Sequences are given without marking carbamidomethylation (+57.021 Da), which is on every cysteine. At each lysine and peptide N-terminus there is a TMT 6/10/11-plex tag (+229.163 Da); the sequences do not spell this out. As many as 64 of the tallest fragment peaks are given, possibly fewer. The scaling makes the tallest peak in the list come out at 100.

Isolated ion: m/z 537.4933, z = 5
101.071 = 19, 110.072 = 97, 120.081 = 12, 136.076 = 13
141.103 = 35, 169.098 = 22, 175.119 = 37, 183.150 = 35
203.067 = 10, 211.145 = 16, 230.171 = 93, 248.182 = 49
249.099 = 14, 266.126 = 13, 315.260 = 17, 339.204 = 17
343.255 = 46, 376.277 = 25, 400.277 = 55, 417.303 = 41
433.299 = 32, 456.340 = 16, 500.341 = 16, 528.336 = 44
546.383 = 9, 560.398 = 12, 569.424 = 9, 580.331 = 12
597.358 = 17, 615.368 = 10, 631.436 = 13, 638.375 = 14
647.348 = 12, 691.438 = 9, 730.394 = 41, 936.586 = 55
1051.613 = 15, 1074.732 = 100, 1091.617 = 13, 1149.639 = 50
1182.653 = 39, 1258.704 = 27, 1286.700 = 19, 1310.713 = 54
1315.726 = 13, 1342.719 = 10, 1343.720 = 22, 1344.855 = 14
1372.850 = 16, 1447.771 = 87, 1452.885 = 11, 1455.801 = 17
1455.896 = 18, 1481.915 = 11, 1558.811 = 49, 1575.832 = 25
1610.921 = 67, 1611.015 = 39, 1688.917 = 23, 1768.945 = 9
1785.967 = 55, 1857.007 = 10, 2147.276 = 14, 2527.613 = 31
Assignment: LGQSDPAPLQHQMDIYQKR, very strong, 99%
PTMs: only the fixed ones; Chemical formula: C112[13C]8H193N31[15N]2O34S; Explained intensity: 59%; Bonds covered: 15 of 18; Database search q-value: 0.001; Protein: Transketolase (TKT, P29401); Residues: 187-205; Species: Homo sapiens
What each peak is: 101.071 Q immonium | 110.072 H immonium | 136.076 Y immonium | 141.103 int. PA-CO | 169.098 int. PA | 175.119 y1 | 183.150 int. PL-CO | 203.067 int. SD | 211.145 int. PL | 230.171 cleaved tag | 266.126 int. QH | 315.260 a1 | 339.204 int. PLQ | 343.255 b1 | 400.277 b2 | 500.341 a3 | 528.336 b3 | 597.358 b4-H2O | 615.368 b4 | 647.348 y8-NH3^2 | 730.394 b5 | 936.586 y5 | 1051.613 y6 | 1182.653 y7 | 1310.713 y8 | 1447.771 y9 | 1558.811 y10-NH3 | 1575.832 y10 | 1688.917 y11 | 1768.945 y12-NH3 | 1785.967 y12 | 1857.007 y13

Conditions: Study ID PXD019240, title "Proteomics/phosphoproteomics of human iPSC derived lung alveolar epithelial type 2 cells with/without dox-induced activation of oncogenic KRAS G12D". organism=Homo sapiens. Sample details: strain: iPSC line with NKX2-1 GFP and SFTPC tdTomato reporters; material: iPSC-derived alveolar epithelial type 2 cells; genotype: doxycycline-inducible KRAS G12D in AAVS1; extract: whole proteome; tmt mix: doxycycline vs vehicle. Digestion was done with trypsin. What were the spectra measured on? Q Exactive HF-X. Where isotope peaks gave a fragment's charge, it was converted to its singly charged m/z.